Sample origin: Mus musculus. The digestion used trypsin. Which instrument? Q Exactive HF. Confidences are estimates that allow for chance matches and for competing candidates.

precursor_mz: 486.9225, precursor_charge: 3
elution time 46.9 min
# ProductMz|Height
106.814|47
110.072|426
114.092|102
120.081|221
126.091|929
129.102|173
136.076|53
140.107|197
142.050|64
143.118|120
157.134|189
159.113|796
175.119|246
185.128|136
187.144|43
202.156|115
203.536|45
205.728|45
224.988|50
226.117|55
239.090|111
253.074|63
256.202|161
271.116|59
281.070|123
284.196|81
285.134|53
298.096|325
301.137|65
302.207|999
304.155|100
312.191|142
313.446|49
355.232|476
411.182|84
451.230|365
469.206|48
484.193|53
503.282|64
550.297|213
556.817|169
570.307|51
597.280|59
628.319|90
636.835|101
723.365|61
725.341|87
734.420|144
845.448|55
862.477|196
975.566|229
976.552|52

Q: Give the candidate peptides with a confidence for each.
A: SVC(+57.02)HLQK(+56.03)VFER
Confidence in the match: 90%
Other contenders: nothing close

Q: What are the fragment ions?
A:
  175.119 y1
  451.230 y3
  226.117 y3^2+
  550.297 y4
  734.420 y5
  862.477 y6
  975.566 y7
  556.817 y8^2+
  636.835 y9^2+
  484.193 b4
  597.280 b5
  725.341 b6
  845.448 y6-NH3
  628.319 y9-NH3^2+
  159.113 a2
  411.182 int. C(+57.02)HL
  110.072 imm H
  120.081 imm F

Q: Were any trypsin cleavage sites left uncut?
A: No missed sites.

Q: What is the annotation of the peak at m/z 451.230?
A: The peak at m/z 451.230 is assigned to y3, which represents the last 3 residues (FER), charge 1+.